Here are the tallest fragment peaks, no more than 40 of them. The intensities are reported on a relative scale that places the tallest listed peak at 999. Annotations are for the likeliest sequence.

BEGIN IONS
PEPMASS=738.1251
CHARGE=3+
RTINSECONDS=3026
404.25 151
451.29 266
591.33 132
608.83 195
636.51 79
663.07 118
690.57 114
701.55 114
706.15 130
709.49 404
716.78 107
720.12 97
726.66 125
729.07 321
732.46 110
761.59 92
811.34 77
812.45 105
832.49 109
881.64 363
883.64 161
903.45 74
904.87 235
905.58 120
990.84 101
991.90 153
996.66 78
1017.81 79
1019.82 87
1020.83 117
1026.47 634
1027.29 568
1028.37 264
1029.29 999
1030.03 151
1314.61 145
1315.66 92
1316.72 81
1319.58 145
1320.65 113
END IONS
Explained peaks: b1 404.25, y1 451.29, y5++ 591.33, b10++ 608.83, b4 690.57, y8++ 726.66, precursor-H2O+++ 732.46, b5 761.59, b6 832.49, b12++ 881.64, y2 883.64, b7 903.45, y12++ 904.87, y3 996.66
Suggested sequence: [TMTpro]-VATNAAAQNAIK[TMTpro]K[TMTpro] (99%)
Mods: a TMTpro tag on the N-terminus, a TMTpro tag on K12 and a TMTpro tag on K13; Elemental formula: C79[13C]21H173N21[15N]6O27; Mass error: +0.6 ppm; Share of listed intensity explained: 29%; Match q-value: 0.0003; Protein match: Talin-2 (TLN2, Q9Y4G6); Position in protein: 902-914; Species: Homo sapiens; Stretches of unproven order: A2-N4, N9-A10

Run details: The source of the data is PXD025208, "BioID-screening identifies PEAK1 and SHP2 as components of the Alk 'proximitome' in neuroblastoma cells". Taxon: Homo sapiens. Streptavidin pull-down of biotinylated proteins, on-bead LysC/trypsin digestion, TMTpro 16-plex labelling, high-pH reversed-phase fractionation into 5 fractions; nanoLC C18 on Orbitrap Fusion Lumos, SPS-MS3 reporter quantitation. Conditions of this sample: strain: neuroblastoma cell line expressing inducible ALK-BirA*; material: cells; extract: streptavidin pull-down of biotinylated proteins. Protein digestion was performed with trypsin. Acquisition: CID on Orbitrap Fusion Lumos. MS2 resolution: low (0.5 m/z tolerance).